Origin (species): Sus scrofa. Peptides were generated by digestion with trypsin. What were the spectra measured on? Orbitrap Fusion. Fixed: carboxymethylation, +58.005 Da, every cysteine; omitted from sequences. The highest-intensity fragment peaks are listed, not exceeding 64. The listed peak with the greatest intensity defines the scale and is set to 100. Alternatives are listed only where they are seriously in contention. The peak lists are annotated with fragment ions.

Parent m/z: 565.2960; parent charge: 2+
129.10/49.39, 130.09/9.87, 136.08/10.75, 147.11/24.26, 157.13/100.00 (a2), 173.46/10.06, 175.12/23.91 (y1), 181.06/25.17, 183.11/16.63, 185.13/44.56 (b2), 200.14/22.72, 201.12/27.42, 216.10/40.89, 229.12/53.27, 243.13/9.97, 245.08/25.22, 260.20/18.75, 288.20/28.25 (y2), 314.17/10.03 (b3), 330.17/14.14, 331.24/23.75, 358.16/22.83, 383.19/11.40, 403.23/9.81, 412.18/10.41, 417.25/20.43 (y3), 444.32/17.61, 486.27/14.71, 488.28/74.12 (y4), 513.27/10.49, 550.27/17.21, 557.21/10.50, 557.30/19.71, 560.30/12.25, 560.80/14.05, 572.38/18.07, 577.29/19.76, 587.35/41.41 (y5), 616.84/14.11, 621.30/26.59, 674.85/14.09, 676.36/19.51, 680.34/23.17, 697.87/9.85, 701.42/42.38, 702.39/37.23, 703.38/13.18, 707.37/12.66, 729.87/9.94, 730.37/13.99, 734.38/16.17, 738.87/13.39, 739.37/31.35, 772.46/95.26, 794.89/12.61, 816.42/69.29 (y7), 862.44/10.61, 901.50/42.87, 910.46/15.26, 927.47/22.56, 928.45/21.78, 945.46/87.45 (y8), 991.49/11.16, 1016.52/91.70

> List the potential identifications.
ALENDVAELR (very high, 99%)
Further peaks fit a co-eluting peptide: SQEDLKEQLAM(+15.99)VER (3+), giving b2 216.10, y3 403.23, y4 550.27, y5 621.30, y6 734.38, y7 862.44, y8 991.49